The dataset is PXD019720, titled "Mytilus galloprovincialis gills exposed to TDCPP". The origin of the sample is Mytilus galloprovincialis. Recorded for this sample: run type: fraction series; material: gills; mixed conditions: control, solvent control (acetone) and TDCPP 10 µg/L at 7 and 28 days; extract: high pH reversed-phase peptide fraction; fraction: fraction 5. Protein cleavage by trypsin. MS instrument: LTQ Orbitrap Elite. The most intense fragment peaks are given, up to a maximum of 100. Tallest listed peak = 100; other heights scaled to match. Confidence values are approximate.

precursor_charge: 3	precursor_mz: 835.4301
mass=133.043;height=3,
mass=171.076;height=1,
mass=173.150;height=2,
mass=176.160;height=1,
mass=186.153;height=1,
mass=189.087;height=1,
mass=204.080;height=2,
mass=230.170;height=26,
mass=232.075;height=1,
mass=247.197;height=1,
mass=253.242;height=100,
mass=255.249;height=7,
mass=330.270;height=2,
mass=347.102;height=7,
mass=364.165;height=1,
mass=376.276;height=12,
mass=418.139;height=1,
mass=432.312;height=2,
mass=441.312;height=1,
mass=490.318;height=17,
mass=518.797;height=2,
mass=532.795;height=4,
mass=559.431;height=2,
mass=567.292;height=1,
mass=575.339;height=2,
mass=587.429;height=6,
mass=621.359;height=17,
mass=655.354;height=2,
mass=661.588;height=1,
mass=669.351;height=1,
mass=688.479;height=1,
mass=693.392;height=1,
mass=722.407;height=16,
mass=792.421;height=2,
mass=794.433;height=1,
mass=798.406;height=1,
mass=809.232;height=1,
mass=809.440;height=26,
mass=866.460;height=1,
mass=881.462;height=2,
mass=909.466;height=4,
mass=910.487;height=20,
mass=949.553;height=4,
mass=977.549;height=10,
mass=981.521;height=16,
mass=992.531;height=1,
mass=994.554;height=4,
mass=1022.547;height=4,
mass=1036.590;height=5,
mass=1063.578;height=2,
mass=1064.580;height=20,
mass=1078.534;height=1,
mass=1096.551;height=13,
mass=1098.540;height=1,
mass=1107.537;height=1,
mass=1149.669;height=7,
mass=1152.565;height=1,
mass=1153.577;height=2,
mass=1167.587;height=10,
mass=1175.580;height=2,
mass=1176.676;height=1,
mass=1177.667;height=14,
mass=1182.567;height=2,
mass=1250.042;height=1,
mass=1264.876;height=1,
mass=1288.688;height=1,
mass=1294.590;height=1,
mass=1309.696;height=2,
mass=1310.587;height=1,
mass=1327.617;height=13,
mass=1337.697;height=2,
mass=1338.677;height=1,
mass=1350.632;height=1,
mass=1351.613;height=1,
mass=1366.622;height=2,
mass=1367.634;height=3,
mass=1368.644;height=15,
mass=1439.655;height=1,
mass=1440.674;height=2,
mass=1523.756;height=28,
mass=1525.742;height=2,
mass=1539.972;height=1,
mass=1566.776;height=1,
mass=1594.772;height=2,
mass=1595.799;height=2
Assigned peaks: b9 = 1523.756, intact tag = 230.170, y5 = 809.440, b5 = 1064.580, y6 = 910.487, y3 = 621.359, y2 = 490.318, y4 = 722.407, y7 = 981.521, b6 = 1177.667, y8 = 1096.551, y10 = 1327.617, y1 = 376.276, y9 = 1167.587, b4 = 977.549, internal C(cam)AD = 347.102, a6 = 1149.669, b1 = 587.429, a5 = 1036.590, b5++ = 532.795, a4 = 949.553, Imm-C(cam) = 133.043, a7 = 1309.696, internal C(cam)A-CO = 204.080, b7 = 1337.697, a1 = 559.431, internal C(cam)A = 232.075, b2 = 688.479, internal C(cam)ADA = 418.139, y10-NH3 = 1310.587, internal TS-H2O = 171.076, y8-H2O = 1078.534, b7++ = 669.351, internal TS = 189.087
Interpretation: (tmt)-K(tmt)TC(cam)ESIC(cam)ADATSTMNK(tmt), 0.99
PTMs: a TMT 6/10/11-plex tag on the N-terminus, a TMT 6/10/11-plex tag on K1, carbamidomethylation on C3, carbamidomethylation on C7 and a TMT 6/10/11-plex tag on K16; Formula: C94[13C]12H181N24[15N]3O35S3; Calculated monoisotopic mass: 2503.2689 Da; Bonds covered: 14 of 15; Observed mass: 2503.268 Da; Cleavage: one end was not made by the enzyme; Stretches of unproven order: C3-E4